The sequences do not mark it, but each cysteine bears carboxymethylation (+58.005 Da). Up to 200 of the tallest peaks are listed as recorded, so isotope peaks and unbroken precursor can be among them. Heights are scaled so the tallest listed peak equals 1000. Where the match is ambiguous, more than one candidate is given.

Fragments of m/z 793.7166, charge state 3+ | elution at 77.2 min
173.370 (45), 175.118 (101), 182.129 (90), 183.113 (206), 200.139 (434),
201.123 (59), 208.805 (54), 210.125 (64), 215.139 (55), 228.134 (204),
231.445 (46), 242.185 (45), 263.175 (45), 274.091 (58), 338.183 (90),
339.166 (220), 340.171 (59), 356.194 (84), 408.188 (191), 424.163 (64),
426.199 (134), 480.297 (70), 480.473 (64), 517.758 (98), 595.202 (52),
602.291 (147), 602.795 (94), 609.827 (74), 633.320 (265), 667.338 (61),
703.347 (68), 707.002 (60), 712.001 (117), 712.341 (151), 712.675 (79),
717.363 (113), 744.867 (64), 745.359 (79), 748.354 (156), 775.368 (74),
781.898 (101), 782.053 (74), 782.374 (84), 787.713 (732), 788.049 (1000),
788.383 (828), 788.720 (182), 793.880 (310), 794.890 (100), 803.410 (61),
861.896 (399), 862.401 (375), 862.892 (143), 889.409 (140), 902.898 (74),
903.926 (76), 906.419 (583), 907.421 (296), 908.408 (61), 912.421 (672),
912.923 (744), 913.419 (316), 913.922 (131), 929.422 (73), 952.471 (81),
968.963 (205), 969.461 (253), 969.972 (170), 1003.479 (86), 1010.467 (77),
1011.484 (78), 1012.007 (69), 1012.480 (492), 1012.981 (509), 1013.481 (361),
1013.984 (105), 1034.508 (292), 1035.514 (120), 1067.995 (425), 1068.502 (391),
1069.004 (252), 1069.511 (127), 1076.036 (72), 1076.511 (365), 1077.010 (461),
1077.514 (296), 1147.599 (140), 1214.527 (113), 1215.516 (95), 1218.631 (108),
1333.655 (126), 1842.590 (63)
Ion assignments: 175.12 -> y1 +R | 633.32 -> y5 | 748.35 -> y6 +N[+0.9840] | 906.42 -> y8 +GT | 1034.51 -> y9 +K | 517.76 -> y9^2+ | 1147.60 -> y10 +L | 1218.63 -> y11 +A | 609.83 -> y11^2+ | 1333.66 -> y12 +D | 667.34 -> y12^2+ | 861.90 -> y15^2+ +CEV | 912.42 -> y16^2+ +T | 968.96 -> y17^2+ +L | 1012.48 -> y18^2+ +S | 1076.51 -> y19^2+ +Q | 228.13 -> b2 +QV | 356.19 -> b3 +Q | 1003.48 -> y18-H2O^2+ | 1068.00 -> y19-NH3^2+ | 210.13 -> b2-H2O | 338.18 -> b3-H2O | 339.17 -> b3-NH3 | 426.20 -> b4-NH3 | 1214.53 -> b11-H2O | 200.14 -> a2 | 787.71 -> p-H2O^3+ | 183.11 -> int SL-H2O | 201.12 -> int SL | 215.14 -> int LT | 242.19 -> int LK | 340.17 -> b3-NH3 isotope | 788.05 -> p-H2O^3+ isotope | 788.38 -> p-H2O^3+ 2nd isotope | 788.72 -> p-H2O^3+ 3rd isotope | 862.40 -> y15^2+ isotope | 907.42 -> y8 isotope | 912.92 -> y16^2+ isotope | 913.42 -> y16^2+ 2nd isotope | 913.92 -> y16^2+ 3rd isotope | 969.46 -> y17^2+ isotope | 1012.98 -> y18^2+ isotope | 1013.48 -> y18^2+ 2nd isotope | 1013.98 -> y18^2+ 3rd isotope | 1035.51 -> y9 isotope | 1068.50 -> y19-NH3^2+ isotope | 1069.00 -> y19-NH3^2+ 2nd isotope | 1069.51 -> y19-NH3^2+ 3rd isotope | 1077.01 -> y19^2+ isotope | 1077.51 -> y19^2+ 2nd isotope
Peptide: QVQSLTCEVDALKGTN[+0.9840]ESLER, 0.99
PTMs: deamidation on N16
Chemical formula: C97H163N27O40S
Monoisotopic mass: 2378.1271 Da
Precursor mass error: +0.4 ppm
Intensity explained: 78%
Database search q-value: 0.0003
Observed mass: 2378.128 Da
Order not shown by the fragments: Q1-V2, C7-V9, G14-T15, E17-E20

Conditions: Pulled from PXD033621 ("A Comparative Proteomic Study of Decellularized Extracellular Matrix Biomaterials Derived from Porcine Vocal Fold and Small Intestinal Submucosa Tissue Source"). The biological source of the sample is Sus scrofa. Sample details: material: vocal fold; treatment: decellularized. Cleaved with trypsin. Instrument = Orbitrap Fusion.